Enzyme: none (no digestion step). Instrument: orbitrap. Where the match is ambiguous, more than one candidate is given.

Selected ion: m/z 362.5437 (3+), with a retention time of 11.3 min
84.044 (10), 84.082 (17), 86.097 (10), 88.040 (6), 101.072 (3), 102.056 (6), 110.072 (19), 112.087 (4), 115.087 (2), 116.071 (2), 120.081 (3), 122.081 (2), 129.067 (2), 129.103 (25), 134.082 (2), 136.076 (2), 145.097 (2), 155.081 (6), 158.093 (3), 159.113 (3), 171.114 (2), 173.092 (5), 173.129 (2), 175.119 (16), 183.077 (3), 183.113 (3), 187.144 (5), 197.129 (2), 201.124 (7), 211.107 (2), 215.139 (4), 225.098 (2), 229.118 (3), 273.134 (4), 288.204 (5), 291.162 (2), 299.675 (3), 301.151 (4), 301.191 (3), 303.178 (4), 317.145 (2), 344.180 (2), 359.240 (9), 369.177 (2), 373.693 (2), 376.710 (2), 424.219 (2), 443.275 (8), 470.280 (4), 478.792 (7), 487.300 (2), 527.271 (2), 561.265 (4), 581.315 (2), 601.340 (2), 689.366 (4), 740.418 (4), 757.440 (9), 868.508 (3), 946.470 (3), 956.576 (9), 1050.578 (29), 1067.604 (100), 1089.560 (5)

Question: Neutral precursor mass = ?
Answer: (m/z − 1.00728) × 3 = 1084.609 Da.

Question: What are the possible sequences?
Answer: EAKRGGQALR
Estimated probability: 0.99

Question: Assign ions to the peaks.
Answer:
84.044,imm. E-H2O
84.082,imm. K-NH3
86.097,imm. L/I
101.072,imm. Q
102.056,a1
112.087,imm. R-NH3
158.093,y1-NH3
173.092,a2
175.119,y1
183.077,b2-H2O
288.204,y2
291.162,b6-H2O++
301.191,a3
359.240,y3
443.275,y8++
478.792,y9++
487.300,y4
581.315,b6-H2O
601.340,y6
740.418,y7-NH3
757.440,y7
868.508,y8-NH3
956.576,y9